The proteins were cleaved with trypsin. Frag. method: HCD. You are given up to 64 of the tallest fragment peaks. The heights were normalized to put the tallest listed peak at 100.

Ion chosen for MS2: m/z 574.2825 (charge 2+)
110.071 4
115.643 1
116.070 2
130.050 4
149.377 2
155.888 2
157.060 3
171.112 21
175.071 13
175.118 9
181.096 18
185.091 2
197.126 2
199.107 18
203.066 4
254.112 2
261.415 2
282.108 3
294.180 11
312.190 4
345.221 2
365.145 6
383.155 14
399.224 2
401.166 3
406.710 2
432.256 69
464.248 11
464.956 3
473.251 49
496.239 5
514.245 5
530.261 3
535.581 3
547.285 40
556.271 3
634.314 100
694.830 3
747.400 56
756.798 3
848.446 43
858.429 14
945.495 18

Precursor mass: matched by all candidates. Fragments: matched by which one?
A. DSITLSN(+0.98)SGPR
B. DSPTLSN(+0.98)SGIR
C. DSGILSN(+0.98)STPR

B, i.e. DSPTLSN(+0.98)SGIR. Matches (b and y ions) = 4 for A, 12 for B and 4 for C.

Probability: 99%
Ions assigned: 634.314 -> y6, 432.256 -> y4, 747.400 -> y7, 473.251 -> y9^2+, 848.446 -> y8, 547.285 -> y5, 171.112 -> internal-GI, 945.495 -> y9, 199.107 -> internal-PT, 181.096 -> internal-PT-18, 383.155 -> b4-18, 175.071 -> a2, 294.180 -> internal-PTL-18, 464.248 -> y9-18^2+, 175.118 -> y1, 496.239 -> b5-18, 514.245 -> b5, 203.066 -> b2, 312.190 -> internal-PTL, 282.108 -> b3-18, 401.166 -> b4, 530.261 -> y5-17, 399.224 -> internal-SPTL, 345.221 -> y3, 185.091 -> internal-SP